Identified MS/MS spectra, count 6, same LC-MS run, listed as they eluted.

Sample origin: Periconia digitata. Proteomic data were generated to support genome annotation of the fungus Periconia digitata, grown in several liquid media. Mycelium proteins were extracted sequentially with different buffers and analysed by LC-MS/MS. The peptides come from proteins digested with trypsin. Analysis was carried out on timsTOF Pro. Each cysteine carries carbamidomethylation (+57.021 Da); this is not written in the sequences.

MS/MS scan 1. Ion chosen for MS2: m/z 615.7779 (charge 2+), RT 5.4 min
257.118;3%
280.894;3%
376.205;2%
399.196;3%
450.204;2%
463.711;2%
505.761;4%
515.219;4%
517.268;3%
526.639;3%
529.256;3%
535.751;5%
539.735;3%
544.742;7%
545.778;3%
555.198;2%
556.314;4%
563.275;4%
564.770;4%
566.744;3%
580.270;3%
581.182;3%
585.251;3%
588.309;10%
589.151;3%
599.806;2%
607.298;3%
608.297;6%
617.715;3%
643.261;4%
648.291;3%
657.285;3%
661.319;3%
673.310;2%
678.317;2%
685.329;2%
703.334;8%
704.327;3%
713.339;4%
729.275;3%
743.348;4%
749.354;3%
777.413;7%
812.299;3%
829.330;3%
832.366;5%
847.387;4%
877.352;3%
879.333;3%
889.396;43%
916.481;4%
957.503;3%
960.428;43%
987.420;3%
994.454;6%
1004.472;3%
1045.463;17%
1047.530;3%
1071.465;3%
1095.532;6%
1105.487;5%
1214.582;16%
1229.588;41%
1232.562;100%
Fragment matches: 889.396 [y8], 960.428 [y9], 588.309 [y5], 703.334 [y6], 544.742 [y10^2+], 832.366 [y7], 535.751 [y10-H2O^2+], 643.261 [b7], 1071.465 [y10-NH3], 517.268 [y4], 580.270 [y11^2+], 399.196 [b5], 685.329 [y6-H2O]
Peptide: AAQAGEDANEVR
Confidence in the match: secure, 99%
Lower-ranked matches: none close

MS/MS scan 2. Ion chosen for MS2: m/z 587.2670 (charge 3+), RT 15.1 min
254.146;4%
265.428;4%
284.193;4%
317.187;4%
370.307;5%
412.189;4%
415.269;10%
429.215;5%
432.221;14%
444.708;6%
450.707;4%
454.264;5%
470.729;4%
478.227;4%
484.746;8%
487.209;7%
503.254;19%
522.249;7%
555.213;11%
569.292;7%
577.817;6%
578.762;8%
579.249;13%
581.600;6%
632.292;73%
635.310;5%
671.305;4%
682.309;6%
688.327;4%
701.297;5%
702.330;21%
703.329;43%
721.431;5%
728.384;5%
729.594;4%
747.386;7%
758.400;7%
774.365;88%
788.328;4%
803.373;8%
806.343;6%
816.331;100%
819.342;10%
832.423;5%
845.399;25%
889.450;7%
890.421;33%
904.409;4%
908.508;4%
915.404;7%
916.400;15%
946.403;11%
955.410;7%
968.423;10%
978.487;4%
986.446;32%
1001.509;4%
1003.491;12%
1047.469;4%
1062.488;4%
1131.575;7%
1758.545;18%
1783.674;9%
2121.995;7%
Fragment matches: 816.331 [b8], 774.365 [y8], 632.292 [y6], 703.329 [y7], 986.446 [b10], 845.399 [y9], 503.254 [y5], 432.221 [y4], 968.423 [b10-H2O], 578.762 [y13-NH3^2+], 915.404 [b9], 581.600 [precursor-NH3^3+], 701.297 [b7], 317.187 [y3], 788.328 [a8]
Peptide: KVDDEGGDVAAAEADAAR
Confidence in the match: secure, 99%
Lower-ranked matches: none close

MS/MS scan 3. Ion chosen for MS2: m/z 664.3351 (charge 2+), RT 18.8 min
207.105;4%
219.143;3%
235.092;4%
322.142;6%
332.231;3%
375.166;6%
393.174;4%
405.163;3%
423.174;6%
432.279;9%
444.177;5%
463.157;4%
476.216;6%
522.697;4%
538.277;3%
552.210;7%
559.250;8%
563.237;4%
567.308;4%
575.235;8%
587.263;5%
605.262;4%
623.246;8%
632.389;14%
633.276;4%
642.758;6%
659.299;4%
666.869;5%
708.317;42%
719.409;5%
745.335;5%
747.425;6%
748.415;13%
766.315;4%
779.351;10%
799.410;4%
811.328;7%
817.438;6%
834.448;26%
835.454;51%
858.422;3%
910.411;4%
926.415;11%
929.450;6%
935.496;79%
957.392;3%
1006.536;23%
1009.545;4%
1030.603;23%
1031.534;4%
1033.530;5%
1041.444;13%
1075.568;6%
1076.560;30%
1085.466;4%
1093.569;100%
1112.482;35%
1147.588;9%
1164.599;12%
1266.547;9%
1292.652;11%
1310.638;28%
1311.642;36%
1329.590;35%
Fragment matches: 1093.569 [y11], 935.496 [y9], 1076.560 [y11-NH3], 834.448 [y8], 1006.536 [y10], 632.389 [y6], 1164.599 [y12], 1147.588 [y12-NH3], 432.279 [y4], 322.142 [b3], 476.216 [b5-H2O], 817.438 [y8-NH3], 375.166 [b4-H2O], 1075.568 [y11-H2O], 747.425 [y7], 393.174 [b4], 563.237 [b6-H2O], 538.277 [y11-H2O^2+]
Peptide: YASATSDSLTLAK
Confidence in the match: secure, 99%
Lower-ranked matches: none close

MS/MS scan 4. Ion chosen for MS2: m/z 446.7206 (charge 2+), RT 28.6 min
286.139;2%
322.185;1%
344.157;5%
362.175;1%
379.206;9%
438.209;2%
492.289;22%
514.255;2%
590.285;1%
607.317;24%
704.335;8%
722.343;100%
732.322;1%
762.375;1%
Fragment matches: 722.343 [y6], 607.317 [y5], 492.289 [y4], 379.206 [y3], 704.335 [y6-H2O], 438.209 [precursor-NH3^2+], 514.255 [b5], 286.139 [b3], 362.175 [y3-NH3], 322.185 [y2], 590.285 [y5-NH3]
Peptide: GLDDLGFR
Confidence in the match: probable, 90%
Lower-ranked matches: none close

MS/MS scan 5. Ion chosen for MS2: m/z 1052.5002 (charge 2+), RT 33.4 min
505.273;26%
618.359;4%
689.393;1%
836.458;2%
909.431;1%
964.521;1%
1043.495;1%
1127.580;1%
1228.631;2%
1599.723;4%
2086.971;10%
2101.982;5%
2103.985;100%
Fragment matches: 2103.985 [precursor], 505.273 [y4], 618.359 [y5], 1599.723 [b15], 836.458 [y7], 1228.631 [y10], 689.393 [y6], 1127.580 [y9], 964.521 [y8], 1043.495 [precursor-H2O^2+]
Peptide: STVSNDNGTTYQFAIPNFK
Confidence in the match: probable, 90%
Lower-ranked matches: none close

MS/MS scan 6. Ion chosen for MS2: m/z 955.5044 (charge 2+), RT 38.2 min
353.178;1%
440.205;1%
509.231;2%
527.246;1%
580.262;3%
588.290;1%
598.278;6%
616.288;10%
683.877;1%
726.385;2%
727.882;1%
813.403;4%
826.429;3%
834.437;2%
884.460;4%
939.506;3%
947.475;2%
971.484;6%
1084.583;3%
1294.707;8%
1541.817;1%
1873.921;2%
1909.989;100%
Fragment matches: 1909.989 [precursor], 616.288 [b7], 1294.707 [y12], 598.278 [b7-H2O], 971.484 [y9], 884.460 [y8], 939.506 [b10], 1084.583 [y10], 826.429 [b9], 834.437 [y17^2+], 726.385 [y6], 527.246 [b6-H2O], 440.205 [b5-H2O], 353.178 [b4-H2O]
Peptide: ELGASSAPLLSASYFIGAR
Confidence in the match: probable, 90%
Lower-ranked matches: none close